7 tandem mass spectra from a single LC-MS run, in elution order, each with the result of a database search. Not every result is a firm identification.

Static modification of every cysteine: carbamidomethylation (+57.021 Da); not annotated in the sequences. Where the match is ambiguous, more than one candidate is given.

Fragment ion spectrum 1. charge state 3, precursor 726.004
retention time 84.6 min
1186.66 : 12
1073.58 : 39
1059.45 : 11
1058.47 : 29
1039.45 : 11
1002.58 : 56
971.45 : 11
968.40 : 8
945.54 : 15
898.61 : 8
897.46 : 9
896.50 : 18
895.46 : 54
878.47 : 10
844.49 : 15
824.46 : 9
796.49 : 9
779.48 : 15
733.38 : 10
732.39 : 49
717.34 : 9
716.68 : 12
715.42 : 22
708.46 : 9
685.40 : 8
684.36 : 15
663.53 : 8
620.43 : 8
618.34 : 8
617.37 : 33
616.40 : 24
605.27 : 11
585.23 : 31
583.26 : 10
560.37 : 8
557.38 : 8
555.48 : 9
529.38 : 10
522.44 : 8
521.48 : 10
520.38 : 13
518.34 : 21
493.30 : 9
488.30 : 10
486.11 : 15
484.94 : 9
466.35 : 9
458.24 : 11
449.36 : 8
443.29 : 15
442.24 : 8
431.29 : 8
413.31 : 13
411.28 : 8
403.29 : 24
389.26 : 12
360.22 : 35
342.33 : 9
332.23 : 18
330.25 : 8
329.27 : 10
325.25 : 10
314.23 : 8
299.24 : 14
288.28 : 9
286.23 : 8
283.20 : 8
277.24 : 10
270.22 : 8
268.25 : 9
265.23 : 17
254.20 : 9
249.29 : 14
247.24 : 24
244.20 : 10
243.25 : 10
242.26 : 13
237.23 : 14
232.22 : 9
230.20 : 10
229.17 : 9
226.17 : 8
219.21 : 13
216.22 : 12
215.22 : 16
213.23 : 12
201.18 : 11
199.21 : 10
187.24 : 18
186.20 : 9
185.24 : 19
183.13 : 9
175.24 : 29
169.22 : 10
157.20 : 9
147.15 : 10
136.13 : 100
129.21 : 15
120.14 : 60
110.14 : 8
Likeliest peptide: M(+15.99)AIGPVVDN(+0.98)GFYYDVDLDR (confidence 0.85); or something else (confidence 0.15)
Formula: C97H142N22O33S; Calculated monoisotopic mass: 2174.9830 Da; Intensity explained: 38%; Backbone bonds with an ion: 13 of 18; Measured neutral mass: 2174.990 Da
Ion assignments: 120.14 -> imm(F) | 136.13 -> imm(Y) | 157.20 -> y1-H2O | 175.24 -> y1 | 219.21 -> b2 | 314.23 -> b3-H2O | 332.23 -> b3 | 389.26 -> b4 | 403.29 -> y3 | 518.34 -> y4 | 557.38 -> a6 | 585.23 -> b6 | 617.37 -> y5 | 618.34 -> y5 isotope | 684.36 -> b7 | 685.40 -> b7 isotope | 732.39 -> y6 | 733.38 -> y6 isotope | 796.49 -> y13++ | 878.47 -> y7-NH3 or b16-H2O++ | 895.46 -> y7 | 971.45 -> b10 | 1058.47 -> y8 | 1059.45 -> y8 isotope

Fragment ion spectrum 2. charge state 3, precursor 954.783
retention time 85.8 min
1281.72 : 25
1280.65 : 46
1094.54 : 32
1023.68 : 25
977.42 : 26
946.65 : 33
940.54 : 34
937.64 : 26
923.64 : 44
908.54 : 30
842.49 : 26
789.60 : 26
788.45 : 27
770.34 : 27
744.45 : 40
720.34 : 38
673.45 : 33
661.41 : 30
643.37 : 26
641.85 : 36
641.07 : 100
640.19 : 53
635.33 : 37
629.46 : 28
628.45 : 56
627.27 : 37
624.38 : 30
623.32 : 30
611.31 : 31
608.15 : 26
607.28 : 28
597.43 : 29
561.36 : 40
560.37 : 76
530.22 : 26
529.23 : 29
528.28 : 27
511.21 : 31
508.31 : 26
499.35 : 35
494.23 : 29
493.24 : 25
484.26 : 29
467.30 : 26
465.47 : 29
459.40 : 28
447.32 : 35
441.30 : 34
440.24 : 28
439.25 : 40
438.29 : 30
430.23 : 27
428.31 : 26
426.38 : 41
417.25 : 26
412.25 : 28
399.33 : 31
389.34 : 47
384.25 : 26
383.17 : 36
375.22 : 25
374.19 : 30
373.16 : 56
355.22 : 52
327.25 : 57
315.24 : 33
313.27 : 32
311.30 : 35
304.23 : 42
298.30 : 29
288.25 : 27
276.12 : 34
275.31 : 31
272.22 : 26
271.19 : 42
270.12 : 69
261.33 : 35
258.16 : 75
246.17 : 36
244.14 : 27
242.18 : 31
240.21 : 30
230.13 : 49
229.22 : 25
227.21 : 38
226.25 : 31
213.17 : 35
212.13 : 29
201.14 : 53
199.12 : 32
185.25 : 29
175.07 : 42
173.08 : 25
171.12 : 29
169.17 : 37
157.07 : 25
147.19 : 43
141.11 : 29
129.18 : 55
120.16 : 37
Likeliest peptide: RHMSGDIDNFPRDVAELVDWFDAR via the M+1 peak (confidence 0.25); or something else (confidence 0.75)
Measured neutral mass: 2861.327 Da (M+1 peak)
Ion assignments: 120.16 -> imm(F) | 129.18 -> a1 | 157.07 -> y1-H2O | 175.07 -> y1 | 213.17 -> b3++ | 229.22 -> y2-NH3 | 246.17 -> y2 | 399.33 -> b7++ | 484.26 -> a4 | 494.23 -> b4-H2O | 508.31 -> y4 | 908.54 -> y7 | 977.42 -> b17++

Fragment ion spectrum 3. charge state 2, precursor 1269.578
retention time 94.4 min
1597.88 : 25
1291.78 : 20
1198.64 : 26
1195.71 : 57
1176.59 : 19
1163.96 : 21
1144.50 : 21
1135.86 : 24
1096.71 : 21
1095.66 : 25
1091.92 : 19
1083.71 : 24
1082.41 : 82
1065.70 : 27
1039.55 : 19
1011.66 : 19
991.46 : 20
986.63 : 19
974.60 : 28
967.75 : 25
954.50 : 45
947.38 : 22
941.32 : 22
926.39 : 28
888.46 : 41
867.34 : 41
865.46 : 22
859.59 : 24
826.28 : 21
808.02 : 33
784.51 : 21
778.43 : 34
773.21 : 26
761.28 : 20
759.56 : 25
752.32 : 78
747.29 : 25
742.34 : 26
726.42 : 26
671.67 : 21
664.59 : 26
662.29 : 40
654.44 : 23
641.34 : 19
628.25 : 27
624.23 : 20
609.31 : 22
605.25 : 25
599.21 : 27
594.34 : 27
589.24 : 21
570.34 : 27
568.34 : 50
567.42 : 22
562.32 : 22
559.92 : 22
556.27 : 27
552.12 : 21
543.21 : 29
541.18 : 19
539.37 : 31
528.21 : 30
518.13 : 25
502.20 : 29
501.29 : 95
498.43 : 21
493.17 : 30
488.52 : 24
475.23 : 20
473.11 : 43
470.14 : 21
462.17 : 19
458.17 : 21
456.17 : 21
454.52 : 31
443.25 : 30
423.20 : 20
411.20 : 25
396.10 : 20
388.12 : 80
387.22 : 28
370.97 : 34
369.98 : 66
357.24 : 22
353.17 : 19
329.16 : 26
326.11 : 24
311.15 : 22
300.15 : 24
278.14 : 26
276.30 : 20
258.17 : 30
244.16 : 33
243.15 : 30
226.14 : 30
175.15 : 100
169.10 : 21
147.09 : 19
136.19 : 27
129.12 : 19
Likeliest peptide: DQSGIYNYDSSLLQSDYN(-17.03)GLFR (confidence 0.45); or something else (confidence 0.55)
Measured neutral mass: 2537.141 Da
Ion assignments: 136.19 -> imm(Y) | 175.15 -> y1 | 226.14 -> b2-H2O | 244.16 -> b2 | 388.12 -> b4 | 475.23 -> y4-NH3 | 501.29 -> b5 | 502.20 -> b5 isotope | 589.24 -> y5 | 752.32 -> y6 | 761.28 -> b7-NH3 | 778.43 -> b7 | 867.34 -> y7 | 941.32 -> b8 | 954.50 -> y8 | 1039.55 -> b9-NH3 | 1082.41 -> y9 | 1195.71 -> y10 | 1597.88 -> y14

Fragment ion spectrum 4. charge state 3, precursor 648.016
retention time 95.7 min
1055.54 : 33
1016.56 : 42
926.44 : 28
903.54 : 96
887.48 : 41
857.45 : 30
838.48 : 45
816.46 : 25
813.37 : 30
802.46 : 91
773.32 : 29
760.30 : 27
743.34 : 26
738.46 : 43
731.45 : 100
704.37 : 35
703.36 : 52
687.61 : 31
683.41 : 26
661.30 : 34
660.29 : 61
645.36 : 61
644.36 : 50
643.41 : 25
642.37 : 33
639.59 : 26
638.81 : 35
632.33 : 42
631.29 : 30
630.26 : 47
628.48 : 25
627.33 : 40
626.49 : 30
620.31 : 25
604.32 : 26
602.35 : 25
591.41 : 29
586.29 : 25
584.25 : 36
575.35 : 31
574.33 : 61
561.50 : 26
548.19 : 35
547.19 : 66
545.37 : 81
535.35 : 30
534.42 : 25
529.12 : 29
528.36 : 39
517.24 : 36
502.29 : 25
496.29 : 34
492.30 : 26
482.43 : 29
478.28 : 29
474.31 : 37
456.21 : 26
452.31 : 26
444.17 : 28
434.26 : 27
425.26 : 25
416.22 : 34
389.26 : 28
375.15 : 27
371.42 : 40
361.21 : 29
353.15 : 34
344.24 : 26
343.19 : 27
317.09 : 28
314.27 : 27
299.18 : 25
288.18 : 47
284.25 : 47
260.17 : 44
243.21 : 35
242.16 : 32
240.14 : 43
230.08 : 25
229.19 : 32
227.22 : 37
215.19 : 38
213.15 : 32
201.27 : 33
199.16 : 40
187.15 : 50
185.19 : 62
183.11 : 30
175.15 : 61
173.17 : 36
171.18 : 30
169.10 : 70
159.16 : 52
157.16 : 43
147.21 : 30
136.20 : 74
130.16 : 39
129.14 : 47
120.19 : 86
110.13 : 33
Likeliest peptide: (+43.01)-LEM(+15.99)DILIPAALEGQITR (confidence 0.80); or TWQTQPALLTASVALWR (confidence 0.05)
More than one peptide fits the precursor and some of the fragments.
Measured neutral mass: 1941.026 Da
Ion assignments (best match): 129.14 -> a1 | 157.16 -> b1 or y1-H2O | 175.15 -> y1 | 389.26 -> y3 | 517.24 -> y4 | 528.36 -> y10++ or b9++ | 574.33 -> y5 | 575.35 -> y5 isotope | 620.31 -> b11++ | 642.37 -> p-H2O+++ | 703.36 -> y6 | 816.46 -> y7 | 887.48 -> y8 or b7 | 1055.54 -> y10 or b9

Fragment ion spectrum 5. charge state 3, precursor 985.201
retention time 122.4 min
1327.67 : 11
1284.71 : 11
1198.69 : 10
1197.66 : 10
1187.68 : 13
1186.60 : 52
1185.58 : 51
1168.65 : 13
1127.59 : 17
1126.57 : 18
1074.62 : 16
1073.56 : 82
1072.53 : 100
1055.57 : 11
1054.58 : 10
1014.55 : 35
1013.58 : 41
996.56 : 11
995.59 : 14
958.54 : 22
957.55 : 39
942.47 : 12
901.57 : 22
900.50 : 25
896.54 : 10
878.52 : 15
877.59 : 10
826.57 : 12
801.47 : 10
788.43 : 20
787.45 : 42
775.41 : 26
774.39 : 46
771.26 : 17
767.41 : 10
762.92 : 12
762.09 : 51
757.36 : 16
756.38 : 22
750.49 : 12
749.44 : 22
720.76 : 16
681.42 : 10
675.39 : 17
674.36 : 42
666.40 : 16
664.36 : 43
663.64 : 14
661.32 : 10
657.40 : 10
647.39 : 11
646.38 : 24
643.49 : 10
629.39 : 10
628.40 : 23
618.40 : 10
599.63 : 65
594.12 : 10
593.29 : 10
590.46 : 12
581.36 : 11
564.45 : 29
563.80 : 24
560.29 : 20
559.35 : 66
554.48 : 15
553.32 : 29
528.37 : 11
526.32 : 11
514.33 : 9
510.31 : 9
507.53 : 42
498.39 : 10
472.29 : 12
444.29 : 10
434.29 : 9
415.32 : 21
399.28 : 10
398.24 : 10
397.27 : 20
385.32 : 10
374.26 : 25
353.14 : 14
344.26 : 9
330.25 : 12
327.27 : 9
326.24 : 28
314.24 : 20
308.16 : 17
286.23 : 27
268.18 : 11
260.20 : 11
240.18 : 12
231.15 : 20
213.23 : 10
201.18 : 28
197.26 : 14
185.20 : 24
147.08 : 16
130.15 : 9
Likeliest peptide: IATFGGVQPAALAELTEVLN(+0.98)GLLDGQNLK (confidence 0.98)
Formula: C132H217N33O43; Calculated monoisotopic mass: 2952.5808 Da; Intensity explained: 55%; Backbone bonds with an ion: 20 of 28; Measured neutral mass: 2952.581 Da
Ion assignments: 147.08 -> y1 | 185.20 -> b2 | 260.20 -> y2 | 268.18 -> b3-H2O | 286.23 -> b3 | 374.26 -> y3 | 472.29 -> b5-H2O | 507.53 -> b11++ | 559.35 -> y5 | 560.29 -> y5 isotope | 618.40 -> a7 | 628.40 -> b7-H2O | 629.39 -> b7-H2O isotope | 646.38 -> b7 | 647.39 -> b7 isotope | 664.36 -> b14++ | 674.36 -> y6 | 675.39 -> y6 isotope | 756.38 -> b8-H2O | 762.09 -> b16-H2O++ | 774.39 -> b8 | 775.41 -> b8 isotope | 787.45 -> y7 | 788.43 -> y7 isotope | 826.57 -> b17-H2O++ | 900.50 -> y8 | 942.47 -> b10 | 957.55 -> y9 | 958.54 -> y9 isotope | 995.59 -> b11-H2O | 1013.58 -> b11 | 1054.58 -> y10-H2O | 1055.57 -> y10-NH3 | 1072.53 -> y10 | 1073.56 -> y10 isotope | 1126.57 -> b12 | 1127.59 -> b12 isotope | 1168.65 -> y11-NH3 | 1185.58 -> y11 | 1197.66 -> b13 | 1284.71 -> y12

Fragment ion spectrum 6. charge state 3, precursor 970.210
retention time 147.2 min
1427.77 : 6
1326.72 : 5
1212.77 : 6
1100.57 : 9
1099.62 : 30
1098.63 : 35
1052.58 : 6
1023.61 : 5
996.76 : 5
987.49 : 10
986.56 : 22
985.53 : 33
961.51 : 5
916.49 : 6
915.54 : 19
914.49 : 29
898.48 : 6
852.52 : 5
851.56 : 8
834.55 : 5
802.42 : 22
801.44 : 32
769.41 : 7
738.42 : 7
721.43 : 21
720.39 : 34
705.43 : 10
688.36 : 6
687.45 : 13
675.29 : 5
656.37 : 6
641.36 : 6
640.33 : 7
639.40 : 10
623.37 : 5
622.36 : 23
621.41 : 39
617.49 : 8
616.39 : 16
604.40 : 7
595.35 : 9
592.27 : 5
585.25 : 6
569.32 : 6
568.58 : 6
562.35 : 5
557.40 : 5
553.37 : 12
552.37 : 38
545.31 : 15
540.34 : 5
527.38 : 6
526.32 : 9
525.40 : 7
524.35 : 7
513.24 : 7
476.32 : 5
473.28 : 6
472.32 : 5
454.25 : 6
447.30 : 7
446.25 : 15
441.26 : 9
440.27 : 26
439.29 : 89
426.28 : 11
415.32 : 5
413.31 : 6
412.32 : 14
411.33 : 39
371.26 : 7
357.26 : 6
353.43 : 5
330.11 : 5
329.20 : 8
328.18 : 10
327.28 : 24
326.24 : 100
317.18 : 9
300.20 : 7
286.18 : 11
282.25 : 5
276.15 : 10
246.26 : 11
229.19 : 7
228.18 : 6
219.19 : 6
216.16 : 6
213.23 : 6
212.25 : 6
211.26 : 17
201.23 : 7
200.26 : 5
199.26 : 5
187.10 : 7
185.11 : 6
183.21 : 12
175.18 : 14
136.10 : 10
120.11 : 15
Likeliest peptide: (+26.02)-IADIISVIDGIAFQTNILALNAAVEAAR (confidence 0.90)
Calculated monoisotopic mass: 2907.6070 Da; Intensity explained: 63%; Backbone bonds with an ion: 19 of 27; Measured neutral mass: 2907.608 Da
Ion assignments: 120.11 -> imm(F) | 175.18 -> y1 | 183.21 -> a2 | 211.26 -> b2 | 228.18 -> y2-H2O | 229.19 -> y2-NH3 | 246.26 -> y2 | 300.20 -> y3-NH3 | 317.18 -> y3 | 326.24 -> b3 | 411.33 -> a4 | 426.28 -> b8++ | 439.29 -> b4 | 440.27 -> b4 isotope | 446.25 -> y4 | 524.35 -> a5 | 545.31 -> y5 | 552.37 -> b5 | 553.37 -> b5 isotope | 616.39 -> y6 | 617.49 -> y6 isotope | 621.41 -> b6-H2O | 639.40 -> b6 | 687.45 -> y7 | 688.36 -> y7 isotope | 720.39 -> b7-H2O | 721.43 -> b7-H2O isotope | 738.42 -> b7 | 801.44 -> y8 | 914.49 -> y9 | 915.54 -> y9 isotope | 985.53 -> y10 | 986.56 -> y10 isotope | 1023.61 -> b10 | 1098.63 -> y11 | 1099.62 -> y11 isotope

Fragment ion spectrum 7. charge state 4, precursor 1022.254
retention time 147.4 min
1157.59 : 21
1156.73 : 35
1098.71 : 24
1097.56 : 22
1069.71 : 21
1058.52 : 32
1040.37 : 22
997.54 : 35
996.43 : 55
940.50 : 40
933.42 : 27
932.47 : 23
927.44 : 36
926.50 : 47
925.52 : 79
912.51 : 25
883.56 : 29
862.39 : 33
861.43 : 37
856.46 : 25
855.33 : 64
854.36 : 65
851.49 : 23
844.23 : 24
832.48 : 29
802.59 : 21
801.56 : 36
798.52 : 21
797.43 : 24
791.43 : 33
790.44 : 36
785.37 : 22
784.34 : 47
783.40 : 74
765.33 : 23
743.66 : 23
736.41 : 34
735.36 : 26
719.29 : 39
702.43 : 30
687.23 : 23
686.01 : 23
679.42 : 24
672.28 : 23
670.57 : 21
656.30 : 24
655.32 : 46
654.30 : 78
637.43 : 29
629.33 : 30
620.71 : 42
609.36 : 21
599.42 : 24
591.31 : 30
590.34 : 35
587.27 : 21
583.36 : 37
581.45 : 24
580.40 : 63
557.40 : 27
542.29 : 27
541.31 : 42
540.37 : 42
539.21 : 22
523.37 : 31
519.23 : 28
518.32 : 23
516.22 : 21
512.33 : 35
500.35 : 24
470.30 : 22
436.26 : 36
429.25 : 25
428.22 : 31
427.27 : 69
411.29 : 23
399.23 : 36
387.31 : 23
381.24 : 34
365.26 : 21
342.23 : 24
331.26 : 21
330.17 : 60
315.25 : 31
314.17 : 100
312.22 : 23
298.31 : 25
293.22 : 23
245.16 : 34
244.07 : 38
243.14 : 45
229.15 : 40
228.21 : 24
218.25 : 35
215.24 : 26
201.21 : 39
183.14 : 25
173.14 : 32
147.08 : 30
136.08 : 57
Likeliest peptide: LEALLNFQQVTLDLTGLDM(+15.99)ASASLLDEATAAAEAMAM(+31.99)AK (confidence 0.30); or LEALLNFQQVTLDLTGLDM(+15.99)ASASLLDEATAAAEAM(+31.99)AMAK (confidence 0.05); or something else (confidence 0.65)
The fragments leave the site open.
Measured neutral mass: 4084.987 Da
Ion assignments (best match): 147.08 -> y1 | 215.24 -> a2 | 218.25 -> y2 | 243.14 -> b2 | 314.17 -> b3 | 381.24 -> y3 | 427.27 -> b4 | 540.37 -> b5 | 583.36 -> y5 | 654.30 -> y6 | 765.33 -> y7-H2O | 783.40 -> y7 | 784.34 -> y7 isotope | 801.56 -> b7 | 802.59 -> b7 isotope | 854.36 -> y8 | 912.51 -> b8-NH3 | 925.52 -> y9 | 926.50 -> y9 isotope | 996.43 -> y10 | 997.54 -> y10 isotope | 1097.56 -> y11 | 1156.73 -> b10 | 1157.59 -> b10 isotope

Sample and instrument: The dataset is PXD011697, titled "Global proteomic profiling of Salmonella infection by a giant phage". Experimental condition: organism: Salmonella enterica serovar Typhimurium; material: cells; medium: M9CA medium with glucose. Proteolytic enzyme: trypsin. Acquisition was done on Orbitrap Fusion Lumos. Expect fragment mass errors of up to 0.5 m/z.